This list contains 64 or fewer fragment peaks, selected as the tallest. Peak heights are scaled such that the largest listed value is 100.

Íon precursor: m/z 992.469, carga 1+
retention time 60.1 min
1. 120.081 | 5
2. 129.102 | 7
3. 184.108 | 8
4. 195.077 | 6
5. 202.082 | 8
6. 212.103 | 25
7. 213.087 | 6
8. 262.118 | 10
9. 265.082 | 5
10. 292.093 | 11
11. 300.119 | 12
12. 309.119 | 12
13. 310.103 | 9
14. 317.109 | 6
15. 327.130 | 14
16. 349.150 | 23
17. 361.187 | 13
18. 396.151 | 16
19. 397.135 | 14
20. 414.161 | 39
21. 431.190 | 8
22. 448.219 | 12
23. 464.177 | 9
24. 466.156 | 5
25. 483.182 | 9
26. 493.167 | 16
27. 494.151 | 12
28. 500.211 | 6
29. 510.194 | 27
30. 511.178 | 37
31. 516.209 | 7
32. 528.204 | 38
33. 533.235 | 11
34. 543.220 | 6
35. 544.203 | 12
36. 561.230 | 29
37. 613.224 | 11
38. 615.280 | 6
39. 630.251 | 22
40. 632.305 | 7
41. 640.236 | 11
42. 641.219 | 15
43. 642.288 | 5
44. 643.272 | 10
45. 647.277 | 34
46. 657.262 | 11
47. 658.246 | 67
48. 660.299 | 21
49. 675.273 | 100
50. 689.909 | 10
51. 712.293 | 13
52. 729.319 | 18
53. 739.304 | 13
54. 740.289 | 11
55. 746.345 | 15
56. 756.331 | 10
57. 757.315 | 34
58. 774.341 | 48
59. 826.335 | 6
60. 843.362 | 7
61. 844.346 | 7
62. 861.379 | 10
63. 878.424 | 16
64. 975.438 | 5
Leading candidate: NPDSNFVSL, 0.99
Molecular formula: C43H65N11O16 | Calculated monoisotopic mass: 991.4611 Da | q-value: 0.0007 | Protein: Integrin alpha-8 (ITGA8, P53708) | Species: Homo sapiens | Order not fixed by the main ion series: none
Fragment assignments:
120.08  immonium F
184.11  a2
202.08  internal SN
212.10  b2
213.09  internal PD
262.12  internal NF
300.12  internal PDS
317.11  internal DSN
327.13  b3
349.15  internal SNF
361.19  internal NFV
396.15  b4-H2O
397.14  b4-NH3
414.16  b4
448.22  internal SNFV
464.18  internal DSNF
500.21  a5
510.19  b5-H2O
511.18  b5-NH3
528.20  b5
561.23  internal PDSNF
647.28  a6
657.26  b6-H2O
658.25  b6-NH3
660.30  internal PDSNFV
675.27  b6
746.35  a7
756.33  b7-H2O
757.32  b7-NH3
774.34  b7
843.36  b8-H2O
844.35  b8-NH3
861.38  b8
878.42  y8
975.44  p-NH3

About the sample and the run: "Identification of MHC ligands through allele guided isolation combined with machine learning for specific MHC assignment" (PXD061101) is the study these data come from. Sample source (organism): Homo sapiens. The sample: strain: LP-1; material: cell line MHC class I immunopeptides; extract: 35% acetonitrile C18 elution. Digestion: none; peptides measured without protease treatment. Mass spectrometer: Q Exactive. Fragmentation method: HCD.